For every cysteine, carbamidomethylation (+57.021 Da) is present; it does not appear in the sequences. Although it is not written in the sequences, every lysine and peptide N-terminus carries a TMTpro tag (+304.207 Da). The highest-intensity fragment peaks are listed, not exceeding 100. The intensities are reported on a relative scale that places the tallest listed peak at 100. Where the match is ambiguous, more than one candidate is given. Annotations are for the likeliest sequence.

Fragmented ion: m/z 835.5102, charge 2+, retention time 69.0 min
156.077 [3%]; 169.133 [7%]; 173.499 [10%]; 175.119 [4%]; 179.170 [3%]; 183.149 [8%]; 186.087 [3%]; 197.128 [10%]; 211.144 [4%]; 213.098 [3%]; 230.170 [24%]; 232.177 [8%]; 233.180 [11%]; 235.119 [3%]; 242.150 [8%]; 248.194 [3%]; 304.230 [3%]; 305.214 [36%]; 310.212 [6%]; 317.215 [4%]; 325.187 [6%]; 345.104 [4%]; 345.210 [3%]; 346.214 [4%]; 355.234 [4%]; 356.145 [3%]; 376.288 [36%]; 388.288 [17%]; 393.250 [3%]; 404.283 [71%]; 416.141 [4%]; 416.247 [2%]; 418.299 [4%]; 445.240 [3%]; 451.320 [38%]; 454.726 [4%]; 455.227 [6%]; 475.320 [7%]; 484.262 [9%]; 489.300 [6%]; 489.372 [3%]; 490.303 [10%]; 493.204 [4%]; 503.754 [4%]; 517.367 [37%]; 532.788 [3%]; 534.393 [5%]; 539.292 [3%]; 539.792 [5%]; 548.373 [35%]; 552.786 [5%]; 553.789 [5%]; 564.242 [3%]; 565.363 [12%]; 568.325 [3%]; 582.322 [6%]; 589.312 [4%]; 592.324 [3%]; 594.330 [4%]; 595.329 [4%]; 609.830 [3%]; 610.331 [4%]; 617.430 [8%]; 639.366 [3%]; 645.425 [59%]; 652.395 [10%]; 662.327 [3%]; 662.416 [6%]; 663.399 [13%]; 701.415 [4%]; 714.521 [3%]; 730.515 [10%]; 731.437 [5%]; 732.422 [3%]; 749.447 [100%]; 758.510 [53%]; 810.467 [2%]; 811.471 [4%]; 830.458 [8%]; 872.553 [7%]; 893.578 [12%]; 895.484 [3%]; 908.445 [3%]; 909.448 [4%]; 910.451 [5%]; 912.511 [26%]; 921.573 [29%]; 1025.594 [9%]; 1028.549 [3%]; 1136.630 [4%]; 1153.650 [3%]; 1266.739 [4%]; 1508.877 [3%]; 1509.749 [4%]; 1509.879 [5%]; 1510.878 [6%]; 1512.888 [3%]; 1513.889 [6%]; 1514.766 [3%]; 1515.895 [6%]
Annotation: y(1) (451.32) | y(2) (565.36) | y(3) (652.40) | y(4) (749.45) | y(5) (912.51) | y(6) (1025.59) | y(7) (1153.65) | y(8) (1266.74) | b(1) (404.28) | b(2) (517.37) | b(3) (645.43) | b(4) (758.51) | b(5) (921.57) | y(4)-H2O (731.44) | y(4)-NH3 (732.42) | y(5)-NH3 (895.48) | y(7)-NH3 (1136.63) | y(7)-H2O(2+) (568.33) | a(1) (376.29) | a(2) (489.37) | a(3) (617.43) | a(4) (730.52) | a(5) (893.58) | internal LQ (242.15) | internal LQL (355.23) | whole tag (305.21)
Candidate: VLQLYPSNK (0.99)
Mods: only the fixed ones | Calculated mass: 1669.0060 Da | Explained intensity: 59% | Backbone bonds with an ion: 8 of 8 | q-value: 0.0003 | Protein: Peptidyl-prolyl cis-trans isomerase FKBP4 (Fkbp4, Q9QVC8) | Protein positions: 379-387

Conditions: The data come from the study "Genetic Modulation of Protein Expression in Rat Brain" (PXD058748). The sample was prepared from Rattus norvegicus. Experimental condition: material: whole brain. Proteins were subjected to digestion with trypsin. The fragmentation method was HCD, and the measurements were made on Orbitrap Fusion.